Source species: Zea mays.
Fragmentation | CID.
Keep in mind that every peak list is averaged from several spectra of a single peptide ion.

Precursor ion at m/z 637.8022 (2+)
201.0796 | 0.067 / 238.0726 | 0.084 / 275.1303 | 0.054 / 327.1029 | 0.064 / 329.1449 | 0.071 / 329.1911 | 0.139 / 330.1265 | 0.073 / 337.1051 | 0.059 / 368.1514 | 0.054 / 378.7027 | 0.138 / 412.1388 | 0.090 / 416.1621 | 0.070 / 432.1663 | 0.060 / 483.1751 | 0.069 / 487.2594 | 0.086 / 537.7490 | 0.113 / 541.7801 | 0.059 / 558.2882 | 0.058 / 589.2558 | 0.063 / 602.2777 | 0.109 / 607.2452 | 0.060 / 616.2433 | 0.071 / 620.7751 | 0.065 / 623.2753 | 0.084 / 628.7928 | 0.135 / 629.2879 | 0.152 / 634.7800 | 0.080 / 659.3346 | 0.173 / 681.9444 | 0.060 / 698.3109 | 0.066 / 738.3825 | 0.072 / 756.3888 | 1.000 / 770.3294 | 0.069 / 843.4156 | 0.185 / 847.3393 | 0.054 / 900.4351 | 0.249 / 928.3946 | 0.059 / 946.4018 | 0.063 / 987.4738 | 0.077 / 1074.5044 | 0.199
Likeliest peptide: AESSGSPTASAPGR, 0.99
PTMs: none
Elemental formula: C50H83N17O22
Calculated monoisotopic mass: 1273.5899 Da
Bond coverage: 10 of 13
Residues whose order the peaks leave open: S10-A11, P12-R14
Annotated peaks: 756.39 = y8, 900.44 = y10, 1074.50 = y12, 843.42 = y9, 659.33 = y7, 629.29 = p-NH3++, 329.19 = y3, 378.70 = y8++, 628.79 = p-H2O++, 537.75 = y12++, 602.28 = y13++, 487.26 = y5, 987.47 = y11, 738.38 = y8-H2O, 616.24 = b7, 329.14 = int. SGSP, 770.33 = b9-H2O, 201.08 = b2, 946.40 = b11, 432.17 = b5, 928.39 = b11-H2O, 558.29 = y6